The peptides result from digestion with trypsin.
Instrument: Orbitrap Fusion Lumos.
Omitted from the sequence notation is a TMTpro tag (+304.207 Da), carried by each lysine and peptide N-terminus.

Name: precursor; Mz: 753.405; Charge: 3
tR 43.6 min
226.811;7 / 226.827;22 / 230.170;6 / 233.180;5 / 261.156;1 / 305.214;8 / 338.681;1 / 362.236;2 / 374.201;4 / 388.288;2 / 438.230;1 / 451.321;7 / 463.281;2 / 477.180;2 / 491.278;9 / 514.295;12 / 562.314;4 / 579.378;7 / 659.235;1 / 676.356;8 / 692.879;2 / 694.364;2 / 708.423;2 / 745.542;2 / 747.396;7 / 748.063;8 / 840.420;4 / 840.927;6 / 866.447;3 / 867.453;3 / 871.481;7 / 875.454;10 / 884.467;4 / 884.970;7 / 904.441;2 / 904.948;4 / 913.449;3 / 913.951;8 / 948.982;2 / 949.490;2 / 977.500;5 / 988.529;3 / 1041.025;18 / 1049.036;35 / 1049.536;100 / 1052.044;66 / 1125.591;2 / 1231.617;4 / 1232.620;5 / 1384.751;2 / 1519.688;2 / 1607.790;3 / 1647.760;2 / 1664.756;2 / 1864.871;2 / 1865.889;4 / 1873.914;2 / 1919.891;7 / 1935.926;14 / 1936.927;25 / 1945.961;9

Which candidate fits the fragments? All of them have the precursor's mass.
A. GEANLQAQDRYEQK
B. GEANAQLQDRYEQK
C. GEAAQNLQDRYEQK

Best fit: B
Matched b and y ions: 16 for A, 18 for B and 16 for C.

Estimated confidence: 99%
Peaks accounted for: 305.214 -> tag ion; 362.236 -> b1; 451.321 -> y1; 463.281 -> a2; 491.278 -> b2; 514.295 -> y5^2; 562.314 -> b3; 579.378 -> y2; 676.356 -> b4; 694.364 -> b10^2; 708.423 -> y3; 747.396 -> b5; 840.420 -> b12^2; 840.927 -> b12^2 isotope; 871.481 -> y4; 875.454 -> b6; 884.467 -> y12^2; 884.970 -> y12^2 isotope; 904.441 -> b13^2; 948.982 -> y13^2; 949.490 -> y13^2 isotope; 988.529 -> b7; 1125.591 -> y6-NH3; 1231.617 -> b9; 1232.620 -> b9 isotope